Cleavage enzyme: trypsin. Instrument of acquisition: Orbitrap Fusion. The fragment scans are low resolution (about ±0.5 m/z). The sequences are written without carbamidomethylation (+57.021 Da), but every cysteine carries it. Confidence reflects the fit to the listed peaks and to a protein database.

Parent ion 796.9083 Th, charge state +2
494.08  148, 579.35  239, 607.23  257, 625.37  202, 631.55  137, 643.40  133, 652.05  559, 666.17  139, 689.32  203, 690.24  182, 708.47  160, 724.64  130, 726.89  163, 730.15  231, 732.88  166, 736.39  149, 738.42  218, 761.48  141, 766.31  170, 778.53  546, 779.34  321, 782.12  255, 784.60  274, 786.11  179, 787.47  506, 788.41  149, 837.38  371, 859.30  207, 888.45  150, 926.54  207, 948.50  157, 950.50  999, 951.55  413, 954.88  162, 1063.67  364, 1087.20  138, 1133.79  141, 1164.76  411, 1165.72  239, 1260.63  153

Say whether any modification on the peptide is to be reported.
No, nothing to report.

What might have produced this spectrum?
EAEVTIIEEFVGEK (prob. 99%)

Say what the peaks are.
y5 at 579.35; b6-H2O at 625.37; b6 at 643.40; y6 at 708.47; b7-H2O at 738.42; parent-H2O^2 at 787.47; y7 at 837.38; y8 at 950.50; y8 13C at 951.55; y9 at 1063.67; y10 at 1164.76; y10 13C at 1165.72; b11 at 1260.63

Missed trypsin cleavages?
No missed cleavages.

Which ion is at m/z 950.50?
The ion observed at m/z 950.50 is y8. It represents the last 8 residues (IEEFVGEK), charge 1+.